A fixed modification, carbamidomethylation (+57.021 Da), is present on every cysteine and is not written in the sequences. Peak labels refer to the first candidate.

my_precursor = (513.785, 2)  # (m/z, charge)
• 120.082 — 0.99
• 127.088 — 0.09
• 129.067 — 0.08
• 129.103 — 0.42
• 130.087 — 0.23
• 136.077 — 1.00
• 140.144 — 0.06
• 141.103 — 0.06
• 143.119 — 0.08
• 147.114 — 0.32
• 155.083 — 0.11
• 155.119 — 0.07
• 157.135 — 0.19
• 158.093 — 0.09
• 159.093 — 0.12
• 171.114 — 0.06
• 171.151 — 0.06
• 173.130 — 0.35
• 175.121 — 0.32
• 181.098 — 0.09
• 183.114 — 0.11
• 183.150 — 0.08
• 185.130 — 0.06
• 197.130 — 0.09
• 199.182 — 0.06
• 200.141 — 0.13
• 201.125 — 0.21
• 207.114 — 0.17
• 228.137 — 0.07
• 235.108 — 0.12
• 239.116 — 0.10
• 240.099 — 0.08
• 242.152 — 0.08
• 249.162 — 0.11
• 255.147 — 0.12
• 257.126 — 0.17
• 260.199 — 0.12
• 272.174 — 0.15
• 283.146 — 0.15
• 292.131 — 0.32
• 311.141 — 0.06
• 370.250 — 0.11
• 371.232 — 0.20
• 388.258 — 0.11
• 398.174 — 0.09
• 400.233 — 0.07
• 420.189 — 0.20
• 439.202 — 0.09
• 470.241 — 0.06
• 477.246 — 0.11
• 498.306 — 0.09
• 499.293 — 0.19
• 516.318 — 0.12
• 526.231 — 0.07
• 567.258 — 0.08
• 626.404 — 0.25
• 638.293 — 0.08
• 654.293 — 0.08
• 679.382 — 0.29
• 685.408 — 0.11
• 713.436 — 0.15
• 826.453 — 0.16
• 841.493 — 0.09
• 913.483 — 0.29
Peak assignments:
- Imm-F, 120.082
- y1-H2O, 129.103
- y1-NH3, 130.087
- Imm-Y, 136.077
- y1, 147.114
- a2, 173.130
- b2-H2O, 183.114
- b2, 201.125
- internal SF-CO, 207.114
- internal SF, 235.108
- internal QI, 242.152
- internal QQ, 257.126
- y2, 260.199
- internal FY-CO, 283.146
- internal YQ, 292.131
- internal FY, 311.141
- y3-H2O, 370.250
- y3-NH3, 371.232
- y3, 388.258
- internal SFY, 398.174
- internal YQQ, 420.189
- internal FYQ, 439.202
- y4-H2O, 498.306
- y4-NH3, 499.293
- y4, 516.318
- internal SFYQ, 526.231
- internal FYQQ, 567.258
- y5, 679.382
- y6, 826.453
- y7, 913.483
Suggested sequence: ISFYQQIK (very high)
Explained intensity: 66%
Backbone bonds with an ion: 7 of 7
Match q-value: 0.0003
Protein: Nesprin-2 (SYNE2, Q8WXH0)
Taxon: Homo sapiens

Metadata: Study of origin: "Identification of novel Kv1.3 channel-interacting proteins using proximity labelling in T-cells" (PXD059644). In terms of species, the sample is from Homo sapiens. The sample: strain: Jurkat clone E6-1; material: cells; medium: RPMI-1640 with 10% FBS. Digestion: trypsin. Instrument = Q Exactive. These are deconvoluted peaks, so an ion of higher charge, the precursor included, can appear at its 1+ m/z.